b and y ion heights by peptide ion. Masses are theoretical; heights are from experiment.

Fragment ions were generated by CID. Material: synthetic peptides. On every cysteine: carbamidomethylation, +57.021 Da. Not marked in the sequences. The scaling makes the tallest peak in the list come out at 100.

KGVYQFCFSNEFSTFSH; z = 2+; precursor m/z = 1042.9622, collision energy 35
390.177 = 18 y3
448.255 = 17 b4
484.709 = 3 y8++
491.225 = 19 y4
515.744 = 1 b8++
528.225 = 2 y9++
559.260 = 19 b9++
576.314 = 19 b5
578.257 = 40 y5
601.759 = 6 y10++
616.282 = 2 b10++
680.803 = 25 b11++
723.382 = 29 b6
725.325 = 45 y6
754.337 = 11 b12++
755.309 = 7 y12++
797.853 = 9 b13++
819.338 = 5 y13++
848.377 = 8 b14++
854.368 = 19 y7
883.413 = 32 b7
900.870 = 8 y14++
921.911 = 7 b15++
950.404 = 15 y15++
965.427 = 38 b16++
968.411 = 45 y8
978.915 = 100 y16++
1030.481 = 26 b8
1055.443 = 26 y9
1117.514 = 25 b9
1202.511 = 45 y10
1231.556 = 21 b10
1360.599 = 57 b11
1362.542 = 64 y11
1507.667 = 70 b12
1509.610 = 53 y12
1594.699 = 25 b13
1637.669 = 8 y13
1695.747 = 29 b14
1800.732 = 15 y14
1842.816 = 54 b15
1929.848 = 66 b16
1956.822 = 7 y16

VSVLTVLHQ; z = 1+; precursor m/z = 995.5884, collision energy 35
284.135 = 3 y2
397.219 = 13 y3
496.288 = 5 y4
500.308 = 2 b5
597.336 = 7 y5
599.376 = 5 b6
710.420 = 7 y6
712.460 = 6 b7
809.488 = 4 y7
849.519 = 100 b8
896.520 = 1 y8

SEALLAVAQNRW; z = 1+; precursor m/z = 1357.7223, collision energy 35
475.241 = 2 y3
514.287 = 1 b5
585.324 = 6 b6
603.300 = 2 y4
674.337 = 6 y5
684.393 = 6 b7
755.430 = 3 b8
773.405 = 4 y6
844.442 = 5 y7
883.488 = 1 b9
957.526 = 5 y8
997.531 = 1 b10
1070.611 = 6 y9
1141.648 = 100 y10
1153.632 = 33 b11
1270.690 = 2 y11

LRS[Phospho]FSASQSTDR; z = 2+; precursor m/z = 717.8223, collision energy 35
270.192 = 67 b2
290.146 = 7 y2
347.162 = 10 y6++
371.668 = 4 b6++
382.680 = 6 y7++
391.194 = 12 y3
415.184 = 5 b7++
426.196 = 4 y8++
437.191 = 33 b3
478.226 = 71 y4
479.213 = 12 b8++
499.731 = 2 y9++
522.729 = 5 b9++
573.253 = 19 b10++
583.230 = 6 y10++
584.259 = 2 b4
606.284 = 46 y5
630.766 = 17 b11++
661.280 = 90 y11++
671.291 = 29 b5
693.316 = 77 y6
742.328 = 32 b6
764.353 = 73 y7
829.360 = 12 b7
851.385 = 74 y8
957.419 = 32 b8
998.454 = 100 y9
1044.451 = 8 b9
1145.499 = 20 b10
1165.452 = 54 y10
1260.526 = 66 b11

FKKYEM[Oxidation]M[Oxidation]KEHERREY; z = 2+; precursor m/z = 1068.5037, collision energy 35
623.326 = 100 y4
889.427 = 100 y6
977.967 = 50 b14++
1513.681 = 50 b11

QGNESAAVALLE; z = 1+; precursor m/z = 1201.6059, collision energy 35
429.173 = 2 b4
587.242 = 3 b6
615.371 = 2 y6
658.279 = 3 b7
686.408 = 1 y7
757.348 = 14 b8
828.385 = 22 b9
941.469 = 61 b10
1054.553 = 100 b11
1073.547 = 1 y11

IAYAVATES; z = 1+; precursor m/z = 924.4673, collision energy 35
419.229 = 3 b4
506.246 = 5 y5
518.297 = 13 b5
577.283 = 3 y6
589.334 = 22 b6
690.382 = 13 b7
740.346 = 4 y7
819.425 = 100 b8

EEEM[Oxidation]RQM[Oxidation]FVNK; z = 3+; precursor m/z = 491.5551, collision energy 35
259.092 = 2 b2
261.156 = 8 y2
327.668 = 6 y5++
360.224 = 10 y3
388.135 = 2 b3
391.697 = 5 y6++
469.747 = 100 y7++
483.686 = 5 b7++
507.293 = 26 y4
535.170 = 8 b4
543.265 = 29 y8++
606.755 = 2 b9++
607.786 = 66 y9++
654.328 = 23 y5
663.776 = 3 b10++
672.308 = 3 y10++
782.387 = 6 y6